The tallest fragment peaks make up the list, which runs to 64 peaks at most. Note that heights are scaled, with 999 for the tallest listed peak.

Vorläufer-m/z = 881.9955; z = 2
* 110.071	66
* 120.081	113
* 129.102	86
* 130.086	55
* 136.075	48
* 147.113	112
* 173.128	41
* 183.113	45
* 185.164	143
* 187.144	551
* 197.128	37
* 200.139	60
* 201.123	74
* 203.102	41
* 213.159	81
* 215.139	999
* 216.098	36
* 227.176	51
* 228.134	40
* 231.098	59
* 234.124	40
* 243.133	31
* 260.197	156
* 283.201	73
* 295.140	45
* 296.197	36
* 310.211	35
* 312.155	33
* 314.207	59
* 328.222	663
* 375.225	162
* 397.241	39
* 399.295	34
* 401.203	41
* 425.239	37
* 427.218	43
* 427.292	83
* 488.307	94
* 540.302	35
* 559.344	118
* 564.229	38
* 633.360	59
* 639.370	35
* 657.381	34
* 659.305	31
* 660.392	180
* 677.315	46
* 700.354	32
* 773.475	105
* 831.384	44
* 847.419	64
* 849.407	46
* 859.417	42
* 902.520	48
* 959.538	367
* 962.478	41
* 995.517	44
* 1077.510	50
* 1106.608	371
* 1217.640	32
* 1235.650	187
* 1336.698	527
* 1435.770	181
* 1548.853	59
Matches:
- TLLVTEFGEITAIDIK - 0.99
Mods: none
Formula: C81H135N17O26
Calculated monoisotopic mass: 1761.9764 Da
Backbone bonds with an ion: 14 of 15
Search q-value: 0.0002
Neutral mass: 1761.976 Da
Order not fixed by the main ion series: T1-L2
What each peak is:
y1: 147.113
y2: 260.197
y3: 375.225
y4: 488.307
y5: 559.344
y6: 660.392
y7: 773.475
y8: 902.520
y9: 959.538
y10: 1106.608
y11: 1235.650
y12: 1336.698
y13: 1435.770
y14: 1548.853
b2: 215.139
b3: 328.222
b4: 427.292
b6: 657.381
y1-H2O: 129.102
y1-NH3: 130.086
y11-H2O: 1217.640
b2-H2O: 197.128
b3-H2O: 310.211
b6-H2O: 639.370
a2: 187.144
a4: 399.295
internal VT-CO: 173.128
internal VT-H2O: 183.113
internal LV-CO: 185.164
internal VT: 201.123
internal TE-CO: 203.102
internal LV: 213.159
internal LL: 227.176
internal TE: 231.098
internal EI: 243.133
internal LVT-H2O: 296.197
internal LVT: 314.207
internal GEIT: 401.203
Imm-F: 120.081

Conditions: The study tests bulk oilseed protein isolates from rapeseed, cottonseed and soybean as cheap replacements for recombinant albumin in serum-free media for bovine muscle stem cells. The isolates were characterized by shotgun proteomics to relate their protein composition to their function in culture. Sample conditions: organism: Glycine max; material: soybean protein isolate; extract: alkaline extraction, acid precipitation, soluble at pH 7.2, ultrafiltration 3 kDa. Digestion protease: trypsin. These are HCD spectra acquired on Orbitrap Exploris 480.